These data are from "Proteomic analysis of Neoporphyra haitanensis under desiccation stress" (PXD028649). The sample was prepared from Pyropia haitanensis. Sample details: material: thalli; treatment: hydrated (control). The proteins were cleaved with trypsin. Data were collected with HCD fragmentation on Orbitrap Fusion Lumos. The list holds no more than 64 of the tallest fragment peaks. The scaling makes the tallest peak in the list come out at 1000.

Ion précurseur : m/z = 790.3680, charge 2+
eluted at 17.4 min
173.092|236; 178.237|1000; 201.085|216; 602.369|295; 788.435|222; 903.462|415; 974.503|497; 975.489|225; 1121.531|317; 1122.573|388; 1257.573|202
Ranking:
- EAEEFADADAEVKR (confidence 0.90)
Bond coverage: 4 of 13 | Precursor neutral mass: 1578.721 Da
Peak identities:
m/z 602.37: y5
m/z 788.44: y7 +AD
m/z 903.46: y8 +D
m/z 974.50: y9 +A
m/z 173.09: a2